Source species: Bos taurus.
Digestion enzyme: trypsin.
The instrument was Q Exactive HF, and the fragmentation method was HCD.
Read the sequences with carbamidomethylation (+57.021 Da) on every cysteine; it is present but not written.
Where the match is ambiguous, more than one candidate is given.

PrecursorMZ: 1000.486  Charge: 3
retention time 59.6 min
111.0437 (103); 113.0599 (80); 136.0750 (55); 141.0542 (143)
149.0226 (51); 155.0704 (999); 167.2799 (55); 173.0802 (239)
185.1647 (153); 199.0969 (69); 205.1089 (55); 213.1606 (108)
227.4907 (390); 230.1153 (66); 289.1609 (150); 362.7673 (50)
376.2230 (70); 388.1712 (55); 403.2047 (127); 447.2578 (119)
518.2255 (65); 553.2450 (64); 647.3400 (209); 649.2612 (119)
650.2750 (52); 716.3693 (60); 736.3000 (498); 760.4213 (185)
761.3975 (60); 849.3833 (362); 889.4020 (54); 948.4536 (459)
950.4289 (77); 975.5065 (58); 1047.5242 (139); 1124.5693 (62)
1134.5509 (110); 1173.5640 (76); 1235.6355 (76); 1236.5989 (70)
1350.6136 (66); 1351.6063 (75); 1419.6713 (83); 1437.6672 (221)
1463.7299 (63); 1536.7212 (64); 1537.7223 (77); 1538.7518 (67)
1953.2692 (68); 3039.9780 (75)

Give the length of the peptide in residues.
27 residues.

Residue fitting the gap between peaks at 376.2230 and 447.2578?
Measured gap 71.0348 versus residue mass 71.0371: a match to alanine (A).

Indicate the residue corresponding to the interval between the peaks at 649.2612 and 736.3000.
Observed difference: 87.0388. Matching residue: serine (S). Residue mass: 87.0320.

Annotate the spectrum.
289.16 is y2, 403.20 is y3, 518.23 is y4, 649.26 is y5, 736.30 is y6, 849.38 is y7, 948.45 is y8, 1047.52 is y9, 1134.55 is y10, 1350.61 is y12, 1437.67 is y13, 1536.72 is y14, 213.16 is b2, 376.22 is b3, 447.26 is b4, 647.34 is b6, 760.42 is b7, 975.51 is b9, 1463.73 is b13, 1419.67 is y13-H2O, 185.16 is a2, 136.08 is imm Y, 1351.61 is y12 13C, 1537.72 is y14 13C

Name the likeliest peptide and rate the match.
{"VLYAAELSQMQTQVSDTSVVLSMDNNR": 0.99}

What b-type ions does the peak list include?
b2, b3, b4, b6, b7, b9 and b13.

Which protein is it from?
KRT4 protein (KRT4, A4IFP2), residues 284 to 310.

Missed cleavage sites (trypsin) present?
It has none.

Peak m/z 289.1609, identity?
The peak at m/z 289.1609 is y2: the last 2 residues (NR), charge 1+.